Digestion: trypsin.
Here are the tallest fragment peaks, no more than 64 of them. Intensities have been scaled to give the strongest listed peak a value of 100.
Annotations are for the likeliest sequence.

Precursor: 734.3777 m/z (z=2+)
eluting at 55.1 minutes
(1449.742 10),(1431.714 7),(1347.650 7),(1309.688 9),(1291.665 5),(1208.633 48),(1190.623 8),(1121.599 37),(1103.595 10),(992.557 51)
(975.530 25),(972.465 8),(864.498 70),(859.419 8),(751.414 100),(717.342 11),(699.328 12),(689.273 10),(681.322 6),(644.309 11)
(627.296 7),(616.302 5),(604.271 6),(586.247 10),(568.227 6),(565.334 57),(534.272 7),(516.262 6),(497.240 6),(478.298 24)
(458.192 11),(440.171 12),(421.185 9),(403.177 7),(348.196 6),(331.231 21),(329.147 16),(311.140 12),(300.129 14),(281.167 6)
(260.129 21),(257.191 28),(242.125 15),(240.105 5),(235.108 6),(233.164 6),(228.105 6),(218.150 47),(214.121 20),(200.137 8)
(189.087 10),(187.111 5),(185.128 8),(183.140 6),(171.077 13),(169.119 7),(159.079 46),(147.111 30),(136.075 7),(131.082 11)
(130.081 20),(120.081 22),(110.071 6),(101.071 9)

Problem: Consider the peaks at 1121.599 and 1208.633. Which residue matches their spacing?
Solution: The match is serine (S): gap 87.034, residue mass 87.032.

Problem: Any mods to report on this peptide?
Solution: No modifications to list.

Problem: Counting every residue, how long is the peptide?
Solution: Peptide length = 13 residues.

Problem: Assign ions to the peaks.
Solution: 101.07: imm(Q), 120.08: imm(F), 131.08: a(2), 147.11: y(1), 159.08: b(2), 171.08: TS-H2O internal, 185.13: IA internal, 189.09: TS internal, 218.15: y(2), 235.11: SF internal, 329.15: b(4)-H2O, 331.23: y(3), 403.18: WSF-H2O internal, 421.19: WSF internal, 458.19: b(5)-H2O, 478.30: y(4), 534.27: LWSF internal, 565.33: y(5), 586.25: b(6)-H2O, 699.33: b(7)-H2O, 717.34: b(7), 751.41: y(6), 864.50: y(7), 975.53: y(8)-NH3, 992.56: y(8), 1103.60: y(9)-H2O, 1121.60: y(9), 1190.62: y(10)-H2O, 1208.63: y(10), 1291.67: y(11)-H2O, 1309.69: y(11)

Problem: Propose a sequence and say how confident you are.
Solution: TGTSEQLWSFIAK
Confidence: 99%

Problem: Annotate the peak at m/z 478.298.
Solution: That's y(4) at m/z 478.298, in other words the last 4 residues (FIAK), charge 1+.

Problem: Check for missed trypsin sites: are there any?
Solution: No site was missed.

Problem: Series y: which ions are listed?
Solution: y1, y2, y3, y4, y5, y6, y7, y8, y9, y10 and y11.